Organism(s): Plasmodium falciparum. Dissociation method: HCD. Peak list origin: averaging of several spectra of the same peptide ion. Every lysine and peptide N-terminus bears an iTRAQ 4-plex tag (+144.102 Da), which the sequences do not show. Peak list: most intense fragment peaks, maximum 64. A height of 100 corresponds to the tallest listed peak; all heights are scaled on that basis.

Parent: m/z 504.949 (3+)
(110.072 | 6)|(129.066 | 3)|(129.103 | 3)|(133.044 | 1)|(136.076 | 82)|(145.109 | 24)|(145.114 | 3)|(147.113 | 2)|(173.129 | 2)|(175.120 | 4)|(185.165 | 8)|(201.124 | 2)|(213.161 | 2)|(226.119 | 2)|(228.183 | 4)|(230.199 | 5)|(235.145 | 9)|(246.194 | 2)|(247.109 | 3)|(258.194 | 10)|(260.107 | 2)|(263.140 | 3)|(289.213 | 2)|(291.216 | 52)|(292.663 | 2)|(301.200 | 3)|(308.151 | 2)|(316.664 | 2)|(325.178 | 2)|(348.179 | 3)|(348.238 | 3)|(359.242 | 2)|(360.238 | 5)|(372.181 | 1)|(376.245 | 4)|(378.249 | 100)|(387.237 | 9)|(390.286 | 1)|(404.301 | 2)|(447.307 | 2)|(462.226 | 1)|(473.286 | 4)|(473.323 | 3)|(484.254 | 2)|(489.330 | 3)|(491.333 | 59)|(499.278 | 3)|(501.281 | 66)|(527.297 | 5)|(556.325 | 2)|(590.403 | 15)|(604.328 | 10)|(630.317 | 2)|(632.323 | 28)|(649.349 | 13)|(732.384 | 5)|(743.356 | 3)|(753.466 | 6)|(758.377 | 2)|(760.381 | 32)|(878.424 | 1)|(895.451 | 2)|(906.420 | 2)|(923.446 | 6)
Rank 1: IENMQYVISK (0.99)
PTMs: only the fixed ones | Theoretical neutral mass: 1511.8261 Da | Intensity explained: 86%
Marked peaks:
m/z 378.249: y2
m/z 136.076: immonium Y
m/z 501.281: b3
m/z 491.333: y3
m/z 291.216: y1
m/z 760.381: b5
m/z 632.323: b4
m/z 145.109: cleaved tag
m/z 590.403: y4
m/z 604.328: a4
m/z 258.194: b1
m/z 235.145: YV-CO internal
m/z 387.237: b2
m/z 185.165: VI-CO internal
m/z 923.446: b6
m/z 753.466: y5
m/z 732.384: a5
m/z 230.199: a1
m/z 360.238: y2-H2O
m/z 473.286: a3
m/z 263.140: YV internal
m/z 473.323: y3-H2O
m/z 499.278: p-NH3 3+
m/z 743.356: b5-NH3
m/z 201.124: IS internal
m/z 484.254: b3-NH3
m/z 895.451: a6
m/z 260.107: MQ internal
m/z 213.161: VI internal
m/z 173.129: IS-CO internal
m/z 359.242: a2
m/z 906.420: b6-NH3